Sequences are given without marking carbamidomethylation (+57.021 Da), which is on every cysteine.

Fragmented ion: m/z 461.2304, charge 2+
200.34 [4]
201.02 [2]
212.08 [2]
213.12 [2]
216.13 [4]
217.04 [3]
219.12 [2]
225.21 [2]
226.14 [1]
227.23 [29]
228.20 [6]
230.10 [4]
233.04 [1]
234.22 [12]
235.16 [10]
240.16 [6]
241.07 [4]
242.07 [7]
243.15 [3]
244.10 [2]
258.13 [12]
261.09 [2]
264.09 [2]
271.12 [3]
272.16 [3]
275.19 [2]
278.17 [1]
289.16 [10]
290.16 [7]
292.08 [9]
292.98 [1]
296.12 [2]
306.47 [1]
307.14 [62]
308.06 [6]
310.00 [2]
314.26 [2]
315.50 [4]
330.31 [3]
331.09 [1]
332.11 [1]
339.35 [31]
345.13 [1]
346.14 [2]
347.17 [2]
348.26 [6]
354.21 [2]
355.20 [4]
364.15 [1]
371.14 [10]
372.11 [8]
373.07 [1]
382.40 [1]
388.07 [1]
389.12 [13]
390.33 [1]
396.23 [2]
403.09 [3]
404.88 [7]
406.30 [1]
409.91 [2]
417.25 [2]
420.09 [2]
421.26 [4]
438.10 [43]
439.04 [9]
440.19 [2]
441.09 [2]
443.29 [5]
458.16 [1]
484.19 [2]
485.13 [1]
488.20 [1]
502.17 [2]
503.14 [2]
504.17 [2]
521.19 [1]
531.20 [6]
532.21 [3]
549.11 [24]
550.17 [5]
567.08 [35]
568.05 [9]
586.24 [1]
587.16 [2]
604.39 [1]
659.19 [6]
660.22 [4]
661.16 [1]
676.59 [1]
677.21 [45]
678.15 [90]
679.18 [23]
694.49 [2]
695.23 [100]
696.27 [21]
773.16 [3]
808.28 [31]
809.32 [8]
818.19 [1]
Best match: LIQEMCK [near certain, 99%]
Formula: C38H68N10O12S2
Calculated mass: 920.4460 Da
Explained intensity: 45%
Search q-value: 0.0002
Protein's organism: Bacillus subtilis
Order not fixed by the main ion series: C6-K7
Matched peaks: 695.23 y5 | 307.14 y2 | 438.10 y3 | 567.08 y4 | 808.28 y6 | 227.23 b2 | 549.11 y4-H2O | 696.27 y5 iso1 | 289.16 y2-H2O | 439.04 y3 iso1 | 568.05 y4 iso1 | 809.32 y6 iso1 | 355.20 b3 | 484.19 b4

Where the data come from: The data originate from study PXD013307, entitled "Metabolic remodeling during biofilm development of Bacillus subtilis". The sample was obtained from Bacillus subtilis subsp. subtilis NCIB 3610 = ATCC 6051 = DSM 10. Experimental condition: strain: NCIB 3610; material: pellicle biofilm cells; time: 32 h. The protease here was trypsin. Spectra were acquired by HCD fragmentation. MS2 resolution: low (0.5 m/z tolerance).